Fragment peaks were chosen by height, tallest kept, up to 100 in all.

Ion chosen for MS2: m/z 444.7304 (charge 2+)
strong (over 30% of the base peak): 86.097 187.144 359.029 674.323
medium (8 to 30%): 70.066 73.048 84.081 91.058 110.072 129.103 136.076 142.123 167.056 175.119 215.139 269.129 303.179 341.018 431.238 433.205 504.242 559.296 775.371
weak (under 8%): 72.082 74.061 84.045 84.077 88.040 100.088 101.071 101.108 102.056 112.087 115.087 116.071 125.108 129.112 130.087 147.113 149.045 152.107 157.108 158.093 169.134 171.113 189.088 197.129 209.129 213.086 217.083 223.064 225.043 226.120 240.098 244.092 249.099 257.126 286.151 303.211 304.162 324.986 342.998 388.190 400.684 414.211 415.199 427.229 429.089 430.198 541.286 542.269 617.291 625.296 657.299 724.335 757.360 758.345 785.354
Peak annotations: 175.119 [y1]; 303.179 [y2]; 431.238 [y3]; 559.296 [y4]; 674.323 [y5]; 775.371 [y6]; 388.190 [y6^2]; 215.139 [b2]; 157.108 [y1-H2O]; 158.093 [y1-NH3]; 286.151 [y2-NH3]; 414.211 [y3-NH3]; 541.286 [y4-H2O]; 542.269 [y4-NH3]; 657.299 [y5-NH3]; 757.360 [y6-H2O]; 758.345 [y6-NH3]; 197.129 [b2-H2O]; 187.144 [a2]; 189.088 [internal TD-CO]; 217.083 [internal TD]; 244.092 [internal DQ]; 257.126 [internal QQ]; 74.061 [T immonium]; 84.045 [Q-NH3 immonium]; 86.097 [L/I immonium]; 88.040 [D immonium]; 101.071 [Q immonium]; 112.087 [R-NH3 immonium]; 129.112 [R immonium]
Match: LTDQQQR (99%)
Elemental formula: C35H61N13O14
Monoisotopic mass: 887.4461 Da
Mass error: +0.2 ppm
Bonds covered: 6 of 6
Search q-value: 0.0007
Observed mass: 887.446 Da
Order not shown by the fragments: none

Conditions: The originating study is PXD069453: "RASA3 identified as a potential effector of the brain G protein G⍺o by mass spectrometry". The biological material was derived from Mus musculus. Recorded for this sample: material: whole brain lysate immunoprecipitate; treatment: anti-Gαo IP, GTPγS; dose: 100 µM nucleotide; extract: gel plug in-gel tryptic digest. Proteolysis was carried out with trypsin. Acquisition was done on Q Exactive Plus.